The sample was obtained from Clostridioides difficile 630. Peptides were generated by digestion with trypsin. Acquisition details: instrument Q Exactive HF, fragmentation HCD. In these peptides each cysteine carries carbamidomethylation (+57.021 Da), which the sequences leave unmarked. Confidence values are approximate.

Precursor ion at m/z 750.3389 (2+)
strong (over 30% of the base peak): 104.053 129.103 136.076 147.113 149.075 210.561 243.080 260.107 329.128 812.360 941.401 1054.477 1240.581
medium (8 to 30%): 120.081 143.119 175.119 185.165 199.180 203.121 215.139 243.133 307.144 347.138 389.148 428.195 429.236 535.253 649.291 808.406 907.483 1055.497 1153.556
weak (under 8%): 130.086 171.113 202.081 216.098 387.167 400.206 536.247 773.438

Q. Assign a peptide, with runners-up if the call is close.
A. MQSVIEYNSWDK [probable, 90%]

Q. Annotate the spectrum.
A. imm. M (104.053) | y1-H2O+ (129.103) | y1-NH3+ (130.086) | imm. Y (136.076) | y1+ (147.113) | int NS (202.081) | int IE-CO (215.139) | int QS (216.098) | b2-NH3+ (243.080) | int IE (243.133) | b2+ (260.107) | b3-H2O+ (329.128) | b3+ (347.138) | int SWD (389.148) | b4-H2O+ (428.195) | int SVIE (429.236) | y4+ (535.253) | y5+ (649.291) | y6+ (812.360) | y7+ (941.401) | y8+ (1054.477) | y9+ (1153.556) | y10+ (1240.581)

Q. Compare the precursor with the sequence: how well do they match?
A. The mass error is -8.7 ppm, as the calculated m/z is 750.3454.

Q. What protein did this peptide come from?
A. Alpha-amylase (CD630_08860, Q18A77), residues 1 to 12.